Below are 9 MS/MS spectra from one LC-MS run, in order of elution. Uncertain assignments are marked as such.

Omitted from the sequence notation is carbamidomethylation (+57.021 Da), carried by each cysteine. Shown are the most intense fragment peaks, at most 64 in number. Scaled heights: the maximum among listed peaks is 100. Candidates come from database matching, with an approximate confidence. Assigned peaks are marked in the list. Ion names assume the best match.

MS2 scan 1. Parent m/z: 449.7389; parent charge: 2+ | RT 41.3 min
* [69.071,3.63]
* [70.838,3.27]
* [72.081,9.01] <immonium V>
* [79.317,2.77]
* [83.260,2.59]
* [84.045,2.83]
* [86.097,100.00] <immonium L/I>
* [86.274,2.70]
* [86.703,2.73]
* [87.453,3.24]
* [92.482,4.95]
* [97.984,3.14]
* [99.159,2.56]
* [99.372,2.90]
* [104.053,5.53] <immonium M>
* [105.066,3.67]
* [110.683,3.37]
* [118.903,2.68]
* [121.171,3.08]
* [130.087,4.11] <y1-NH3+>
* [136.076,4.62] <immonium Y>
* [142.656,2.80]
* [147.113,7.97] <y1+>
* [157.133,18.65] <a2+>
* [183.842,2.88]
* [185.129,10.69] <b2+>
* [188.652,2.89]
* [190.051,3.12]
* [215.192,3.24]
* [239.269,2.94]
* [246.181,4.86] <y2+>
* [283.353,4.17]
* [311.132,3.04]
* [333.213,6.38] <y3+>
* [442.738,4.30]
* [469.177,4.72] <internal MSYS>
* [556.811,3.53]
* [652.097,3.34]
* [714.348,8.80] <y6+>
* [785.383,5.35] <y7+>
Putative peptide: IAMSYSVK
Match probability: 0.98
Molecular formula: C40H67N9O12S; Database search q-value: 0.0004; Order not fixed by the main ion series: M3-Y5

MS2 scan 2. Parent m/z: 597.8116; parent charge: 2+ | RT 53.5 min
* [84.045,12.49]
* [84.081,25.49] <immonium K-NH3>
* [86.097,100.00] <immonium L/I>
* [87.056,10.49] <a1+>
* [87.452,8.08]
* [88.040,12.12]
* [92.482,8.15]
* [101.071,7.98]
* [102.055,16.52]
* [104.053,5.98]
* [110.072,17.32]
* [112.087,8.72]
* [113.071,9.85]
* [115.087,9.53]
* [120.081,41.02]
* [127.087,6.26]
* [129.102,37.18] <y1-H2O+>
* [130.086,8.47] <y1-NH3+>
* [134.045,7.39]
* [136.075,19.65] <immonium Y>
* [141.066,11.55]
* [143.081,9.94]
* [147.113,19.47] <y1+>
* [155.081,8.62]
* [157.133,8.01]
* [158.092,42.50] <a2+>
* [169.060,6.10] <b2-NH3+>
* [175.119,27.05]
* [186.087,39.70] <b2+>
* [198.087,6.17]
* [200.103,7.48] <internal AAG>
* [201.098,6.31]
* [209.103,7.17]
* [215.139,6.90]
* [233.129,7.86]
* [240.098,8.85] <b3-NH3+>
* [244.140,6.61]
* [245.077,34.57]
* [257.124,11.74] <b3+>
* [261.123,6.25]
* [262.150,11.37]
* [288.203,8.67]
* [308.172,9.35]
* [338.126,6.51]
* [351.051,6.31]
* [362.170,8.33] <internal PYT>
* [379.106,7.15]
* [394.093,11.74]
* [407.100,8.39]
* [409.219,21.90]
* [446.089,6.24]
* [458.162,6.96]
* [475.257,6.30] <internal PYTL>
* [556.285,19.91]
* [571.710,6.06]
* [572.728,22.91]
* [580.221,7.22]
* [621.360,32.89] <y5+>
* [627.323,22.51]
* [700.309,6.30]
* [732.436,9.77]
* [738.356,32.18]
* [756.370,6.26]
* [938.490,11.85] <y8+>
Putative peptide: NAAGPYPYTLK
Match probability: 0.90
Molecular formula: C56H83N13O16; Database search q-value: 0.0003; Order not fixed by the main ion series: N1-A2, G4-Y6, P7-L10

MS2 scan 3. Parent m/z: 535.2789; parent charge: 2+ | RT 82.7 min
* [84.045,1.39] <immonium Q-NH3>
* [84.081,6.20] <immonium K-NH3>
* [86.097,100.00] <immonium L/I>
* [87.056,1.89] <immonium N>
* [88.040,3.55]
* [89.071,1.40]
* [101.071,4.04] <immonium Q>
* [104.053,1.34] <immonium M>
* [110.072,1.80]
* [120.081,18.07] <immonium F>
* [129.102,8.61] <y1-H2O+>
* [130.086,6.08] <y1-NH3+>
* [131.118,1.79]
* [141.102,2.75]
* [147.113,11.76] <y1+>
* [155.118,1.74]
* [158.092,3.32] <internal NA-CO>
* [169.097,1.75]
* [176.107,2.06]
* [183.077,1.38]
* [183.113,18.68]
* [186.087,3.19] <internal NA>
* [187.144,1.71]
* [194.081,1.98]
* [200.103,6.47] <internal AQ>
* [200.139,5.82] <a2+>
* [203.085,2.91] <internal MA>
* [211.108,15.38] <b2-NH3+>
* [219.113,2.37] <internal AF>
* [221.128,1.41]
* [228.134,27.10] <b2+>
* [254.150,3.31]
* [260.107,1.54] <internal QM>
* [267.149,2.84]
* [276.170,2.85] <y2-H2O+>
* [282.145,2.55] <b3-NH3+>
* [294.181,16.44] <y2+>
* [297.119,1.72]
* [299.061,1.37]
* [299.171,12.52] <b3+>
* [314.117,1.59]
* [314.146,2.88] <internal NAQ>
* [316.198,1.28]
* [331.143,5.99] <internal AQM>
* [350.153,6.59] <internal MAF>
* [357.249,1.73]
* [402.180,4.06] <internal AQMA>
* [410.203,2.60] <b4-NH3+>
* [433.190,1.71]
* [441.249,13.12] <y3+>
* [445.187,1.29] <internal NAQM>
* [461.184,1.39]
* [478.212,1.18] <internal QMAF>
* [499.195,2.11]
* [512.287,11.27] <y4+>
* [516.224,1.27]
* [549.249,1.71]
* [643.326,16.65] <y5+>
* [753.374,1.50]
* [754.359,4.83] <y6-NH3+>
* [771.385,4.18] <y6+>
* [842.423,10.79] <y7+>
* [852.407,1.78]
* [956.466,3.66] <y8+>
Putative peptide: LNAQMAFFK
Match probability: 0.99
Molecular formula: C50H76N12O12S; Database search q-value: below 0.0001; Order not fixed by the main ion series: none

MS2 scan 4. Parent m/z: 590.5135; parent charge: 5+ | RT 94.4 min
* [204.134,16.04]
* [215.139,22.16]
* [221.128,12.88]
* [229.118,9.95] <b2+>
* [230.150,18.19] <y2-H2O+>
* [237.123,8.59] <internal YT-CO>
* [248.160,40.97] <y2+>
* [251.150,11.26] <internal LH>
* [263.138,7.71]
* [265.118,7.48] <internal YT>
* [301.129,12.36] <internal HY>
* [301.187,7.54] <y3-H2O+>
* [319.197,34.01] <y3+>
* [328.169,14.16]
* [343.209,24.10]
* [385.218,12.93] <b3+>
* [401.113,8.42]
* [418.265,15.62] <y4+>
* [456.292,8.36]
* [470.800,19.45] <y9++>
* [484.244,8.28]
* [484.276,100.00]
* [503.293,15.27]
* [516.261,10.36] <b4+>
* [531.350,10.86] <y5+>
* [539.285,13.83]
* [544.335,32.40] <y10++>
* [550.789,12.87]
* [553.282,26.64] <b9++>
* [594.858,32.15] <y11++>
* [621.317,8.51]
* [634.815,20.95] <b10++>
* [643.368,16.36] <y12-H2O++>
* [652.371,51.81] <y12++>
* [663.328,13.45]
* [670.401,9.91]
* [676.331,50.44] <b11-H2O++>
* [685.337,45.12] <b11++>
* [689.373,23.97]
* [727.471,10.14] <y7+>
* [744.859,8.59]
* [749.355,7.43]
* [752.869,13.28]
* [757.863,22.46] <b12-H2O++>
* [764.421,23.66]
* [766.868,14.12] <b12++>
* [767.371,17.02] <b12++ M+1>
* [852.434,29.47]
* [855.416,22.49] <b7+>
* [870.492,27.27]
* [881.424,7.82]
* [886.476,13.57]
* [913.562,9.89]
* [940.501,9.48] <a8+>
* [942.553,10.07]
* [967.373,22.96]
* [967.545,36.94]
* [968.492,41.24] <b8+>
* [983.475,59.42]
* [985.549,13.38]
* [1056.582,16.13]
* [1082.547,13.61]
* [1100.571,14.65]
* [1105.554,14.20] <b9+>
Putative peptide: IDRMPNQLHYTYLDTFGRPVLVATK
Match probability: 0.99
Molecular formula: C134H210N36O37S; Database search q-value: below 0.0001; Order not fixed by the main ion series: I1-D2, P5-Q7, G17-R18, P19-V20, T24-K25

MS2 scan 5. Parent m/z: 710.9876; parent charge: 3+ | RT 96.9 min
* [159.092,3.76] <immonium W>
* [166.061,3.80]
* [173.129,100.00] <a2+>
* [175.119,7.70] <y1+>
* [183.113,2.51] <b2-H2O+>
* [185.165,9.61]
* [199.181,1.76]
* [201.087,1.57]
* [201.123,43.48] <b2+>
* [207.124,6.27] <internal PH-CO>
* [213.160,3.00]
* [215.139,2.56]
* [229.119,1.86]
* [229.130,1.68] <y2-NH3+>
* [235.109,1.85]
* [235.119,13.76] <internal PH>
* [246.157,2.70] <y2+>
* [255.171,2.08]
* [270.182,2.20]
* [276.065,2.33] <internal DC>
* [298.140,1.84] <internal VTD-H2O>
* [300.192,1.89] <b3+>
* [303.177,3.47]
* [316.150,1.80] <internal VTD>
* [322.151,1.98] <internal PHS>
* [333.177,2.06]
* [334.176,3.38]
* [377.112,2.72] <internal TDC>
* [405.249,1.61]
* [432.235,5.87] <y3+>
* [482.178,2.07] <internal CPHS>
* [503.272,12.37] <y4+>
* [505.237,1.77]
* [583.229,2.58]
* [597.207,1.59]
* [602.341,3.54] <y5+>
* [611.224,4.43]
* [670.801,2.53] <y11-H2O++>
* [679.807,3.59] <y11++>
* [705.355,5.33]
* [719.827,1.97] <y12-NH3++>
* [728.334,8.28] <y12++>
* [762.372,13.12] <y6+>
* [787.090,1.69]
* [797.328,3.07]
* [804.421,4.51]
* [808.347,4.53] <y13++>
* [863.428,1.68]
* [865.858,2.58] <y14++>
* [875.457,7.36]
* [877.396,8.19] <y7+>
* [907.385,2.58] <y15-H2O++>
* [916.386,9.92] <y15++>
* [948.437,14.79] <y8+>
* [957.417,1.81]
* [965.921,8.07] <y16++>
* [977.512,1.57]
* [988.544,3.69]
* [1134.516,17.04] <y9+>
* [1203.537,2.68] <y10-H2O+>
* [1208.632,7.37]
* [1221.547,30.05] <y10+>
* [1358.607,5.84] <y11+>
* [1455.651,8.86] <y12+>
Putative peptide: SLVTDCPHSWADCVAWAR
Match probability: 0.99
Molecular formula: C92H135N27O28S2; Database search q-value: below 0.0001; Order not fixed by the main ion series: S1-L2
Apparently also in the isolation window: LVGYLAVSLSDQR, charge 2, m/z 710.89; its peaks: b2+ 213.160, b3+ 270.182, y2+ 303.177, y4+ 505.237, y6+ 705.355, y7+ 804.421, y8+ 875.457, y9+ 988.544, y11+ 1208.632

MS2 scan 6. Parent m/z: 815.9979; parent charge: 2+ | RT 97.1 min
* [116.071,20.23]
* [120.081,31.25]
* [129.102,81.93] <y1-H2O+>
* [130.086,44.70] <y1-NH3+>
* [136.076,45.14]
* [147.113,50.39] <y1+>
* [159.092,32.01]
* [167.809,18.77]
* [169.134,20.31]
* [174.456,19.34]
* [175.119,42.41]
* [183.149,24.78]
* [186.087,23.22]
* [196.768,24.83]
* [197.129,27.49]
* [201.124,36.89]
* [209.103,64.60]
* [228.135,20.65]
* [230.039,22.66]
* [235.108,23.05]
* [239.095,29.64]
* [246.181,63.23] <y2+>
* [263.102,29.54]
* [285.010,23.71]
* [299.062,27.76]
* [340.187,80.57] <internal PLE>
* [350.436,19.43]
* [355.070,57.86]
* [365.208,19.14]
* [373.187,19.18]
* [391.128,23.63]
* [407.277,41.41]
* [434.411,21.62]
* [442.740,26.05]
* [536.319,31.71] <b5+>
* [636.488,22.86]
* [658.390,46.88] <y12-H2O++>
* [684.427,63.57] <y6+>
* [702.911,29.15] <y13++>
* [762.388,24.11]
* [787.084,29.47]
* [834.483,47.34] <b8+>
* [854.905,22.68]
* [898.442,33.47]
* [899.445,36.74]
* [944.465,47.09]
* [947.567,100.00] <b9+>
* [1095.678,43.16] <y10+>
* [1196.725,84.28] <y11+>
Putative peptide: LLAHTGLQLPLEVVK
Match probability: 0.99
Molecular formula: C76H131N19O20; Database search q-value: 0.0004; Order not fixed by the main ion series: A3-H4, G6-Q8, P10-V13

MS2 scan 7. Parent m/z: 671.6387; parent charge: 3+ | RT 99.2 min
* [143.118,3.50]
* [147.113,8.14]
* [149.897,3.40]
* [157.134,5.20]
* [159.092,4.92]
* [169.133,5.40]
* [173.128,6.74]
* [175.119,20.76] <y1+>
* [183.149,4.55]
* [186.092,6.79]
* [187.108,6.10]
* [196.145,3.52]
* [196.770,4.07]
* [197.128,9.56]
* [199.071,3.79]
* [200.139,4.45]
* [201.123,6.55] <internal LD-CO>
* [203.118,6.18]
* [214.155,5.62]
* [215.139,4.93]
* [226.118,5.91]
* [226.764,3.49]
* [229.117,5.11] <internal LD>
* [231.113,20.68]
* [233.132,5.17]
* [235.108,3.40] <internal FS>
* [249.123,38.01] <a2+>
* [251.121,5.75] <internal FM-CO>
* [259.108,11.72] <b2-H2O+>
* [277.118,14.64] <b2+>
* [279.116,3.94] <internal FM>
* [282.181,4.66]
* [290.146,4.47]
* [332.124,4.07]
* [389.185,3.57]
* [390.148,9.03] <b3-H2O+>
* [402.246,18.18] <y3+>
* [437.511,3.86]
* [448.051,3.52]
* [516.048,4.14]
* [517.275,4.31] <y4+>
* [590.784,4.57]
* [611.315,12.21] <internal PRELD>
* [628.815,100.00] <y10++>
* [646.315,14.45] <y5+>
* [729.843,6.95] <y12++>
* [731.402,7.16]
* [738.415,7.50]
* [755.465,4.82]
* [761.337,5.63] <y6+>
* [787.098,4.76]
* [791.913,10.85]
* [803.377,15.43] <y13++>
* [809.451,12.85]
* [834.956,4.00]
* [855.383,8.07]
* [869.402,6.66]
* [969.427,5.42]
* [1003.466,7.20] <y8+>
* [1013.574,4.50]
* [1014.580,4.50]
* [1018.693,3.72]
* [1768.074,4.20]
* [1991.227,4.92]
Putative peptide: EFMFSDPRELDEDNIR
Match probability: 0.99
Molecular formula: C86H129N23O31S; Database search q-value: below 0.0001; Order not fixed by the main ion series: E1-F2, S5-D6, P7-R8, E9-L10, N14-I15

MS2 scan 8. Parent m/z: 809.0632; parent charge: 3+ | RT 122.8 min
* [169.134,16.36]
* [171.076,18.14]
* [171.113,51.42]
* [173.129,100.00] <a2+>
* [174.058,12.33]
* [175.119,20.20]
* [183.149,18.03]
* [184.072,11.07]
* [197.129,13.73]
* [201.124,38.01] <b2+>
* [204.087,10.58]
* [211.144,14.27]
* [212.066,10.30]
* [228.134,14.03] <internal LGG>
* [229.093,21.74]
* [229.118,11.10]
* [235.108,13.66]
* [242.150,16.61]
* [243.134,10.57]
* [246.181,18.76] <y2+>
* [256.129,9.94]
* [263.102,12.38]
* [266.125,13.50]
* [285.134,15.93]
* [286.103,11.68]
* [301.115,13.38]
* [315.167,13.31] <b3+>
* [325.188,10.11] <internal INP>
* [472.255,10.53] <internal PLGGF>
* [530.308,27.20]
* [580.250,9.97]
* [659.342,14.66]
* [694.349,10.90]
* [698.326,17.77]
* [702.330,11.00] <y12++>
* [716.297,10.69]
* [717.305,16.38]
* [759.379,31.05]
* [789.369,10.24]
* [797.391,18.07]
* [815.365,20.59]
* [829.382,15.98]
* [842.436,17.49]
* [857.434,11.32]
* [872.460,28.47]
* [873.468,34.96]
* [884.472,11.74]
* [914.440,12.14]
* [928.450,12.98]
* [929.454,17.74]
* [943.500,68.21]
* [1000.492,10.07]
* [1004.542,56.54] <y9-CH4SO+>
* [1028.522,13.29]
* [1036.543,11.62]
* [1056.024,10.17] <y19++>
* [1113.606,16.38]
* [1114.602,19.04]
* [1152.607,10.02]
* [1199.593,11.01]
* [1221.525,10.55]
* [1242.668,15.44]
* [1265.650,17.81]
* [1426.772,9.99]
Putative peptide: SINPLGGFVHYGDVTNDFVM(ox)VK
Match probability: 0.60
Lower-ranked matches: none of these [0.40]

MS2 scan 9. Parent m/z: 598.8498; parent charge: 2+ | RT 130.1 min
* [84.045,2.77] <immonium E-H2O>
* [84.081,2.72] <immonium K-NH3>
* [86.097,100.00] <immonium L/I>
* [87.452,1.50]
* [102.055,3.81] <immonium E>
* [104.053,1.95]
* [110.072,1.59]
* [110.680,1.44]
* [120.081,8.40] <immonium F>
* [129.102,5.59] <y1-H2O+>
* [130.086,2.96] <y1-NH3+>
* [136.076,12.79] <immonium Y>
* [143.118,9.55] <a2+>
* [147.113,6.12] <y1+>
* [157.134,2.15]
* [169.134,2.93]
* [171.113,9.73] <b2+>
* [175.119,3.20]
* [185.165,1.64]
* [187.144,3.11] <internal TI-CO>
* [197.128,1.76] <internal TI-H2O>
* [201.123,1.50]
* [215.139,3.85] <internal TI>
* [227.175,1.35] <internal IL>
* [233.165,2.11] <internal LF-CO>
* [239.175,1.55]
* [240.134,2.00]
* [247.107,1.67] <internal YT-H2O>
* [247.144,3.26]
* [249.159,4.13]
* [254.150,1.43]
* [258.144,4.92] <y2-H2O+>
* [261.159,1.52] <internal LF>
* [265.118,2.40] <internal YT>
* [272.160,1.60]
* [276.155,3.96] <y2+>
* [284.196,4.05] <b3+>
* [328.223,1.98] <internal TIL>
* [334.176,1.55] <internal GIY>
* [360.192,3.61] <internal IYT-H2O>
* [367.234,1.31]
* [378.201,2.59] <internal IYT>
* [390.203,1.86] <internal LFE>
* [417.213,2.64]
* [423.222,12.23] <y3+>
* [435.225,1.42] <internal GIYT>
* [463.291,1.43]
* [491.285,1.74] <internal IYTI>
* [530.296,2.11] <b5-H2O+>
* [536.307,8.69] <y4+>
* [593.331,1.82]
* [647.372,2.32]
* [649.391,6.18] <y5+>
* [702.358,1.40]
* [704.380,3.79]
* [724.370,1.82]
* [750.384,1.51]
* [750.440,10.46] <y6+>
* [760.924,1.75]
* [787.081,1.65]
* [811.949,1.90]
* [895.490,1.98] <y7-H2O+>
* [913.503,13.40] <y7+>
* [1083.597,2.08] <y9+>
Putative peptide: LGIYTILFEK
Match probability: 0.99
Molecular formula: C59H93N11O15; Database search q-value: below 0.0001; Order not fixed by the main ion series: none

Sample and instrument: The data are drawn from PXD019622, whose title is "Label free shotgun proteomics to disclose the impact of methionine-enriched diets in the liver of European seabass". In terms of species, the sample is from Dicentrarchus labrax. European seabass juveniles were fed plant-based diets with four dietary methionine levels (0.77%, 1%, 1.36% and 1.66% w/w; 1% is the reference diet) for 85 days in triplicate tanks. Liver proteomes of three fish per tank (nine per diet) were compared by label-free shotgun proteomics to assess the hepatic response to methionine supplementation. Experimental condition: material: liver; time: 85 days of feeding. Proteolysis was carried out with trypsin. The measurements were made on Q Exactive.